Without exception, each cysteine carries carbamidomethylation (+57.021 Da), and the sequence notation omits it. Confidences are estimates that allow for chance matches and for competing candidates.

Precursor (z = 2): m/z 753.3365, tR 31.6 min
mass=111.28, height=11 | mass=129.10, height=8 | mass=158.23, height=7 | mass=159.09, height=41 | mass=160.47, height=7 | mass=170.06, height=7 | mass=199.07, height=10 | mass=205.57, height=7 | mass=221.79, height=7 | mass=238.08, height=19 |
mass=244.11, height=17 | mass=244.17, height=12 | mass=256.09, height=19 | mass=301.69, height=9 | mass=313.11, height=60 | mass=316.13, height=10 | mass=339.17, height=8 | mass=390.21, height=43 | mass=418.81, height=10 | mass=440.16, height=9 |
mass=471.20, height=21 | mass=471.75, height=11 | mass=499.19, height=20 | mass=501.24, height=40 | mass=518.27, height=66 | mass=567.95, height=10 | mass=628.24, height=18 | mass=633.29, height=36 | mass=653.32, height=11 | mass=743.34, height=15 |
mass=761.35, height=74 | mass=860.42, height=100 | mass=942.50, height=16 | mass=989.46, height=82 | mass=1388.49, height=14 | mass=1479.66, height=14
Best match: (ac)-SSGGWEVQDQGTGR
Assignment confidence: 0.90
Mods: acetylation on the N-terminus | Cleavages seen: 5 of 13 | Source protein: Kinesin-like protein KIF6 (KIF6, Q6ZMV9) | Organism: Homo sapiens | Precursor neutral mass: 1504.658 Da | Order not fixed by the main ion series: S1-W5, D9-Q10, G11-R14
Assigned peaks: 159.09 [W immonium] | 199.07 [b2-18] | 244.11 [int GW] | 256.09 [b3-18] | 313.11 [b4-18] | 316.13 [int WE] | 390.21 [y4] | 499.19 [b5-18] | 501.24 [y5-17] | 628.24 [b6-18] | 633.29 [y6] | 743.34 [y7-18] | 761.35 [y7] | 860.42 [y8] | 989.46 [y9]

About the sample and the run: Biological source: Homo sapiens. Proteins were cut into peptides with trypsin. Fragmentation | HCD.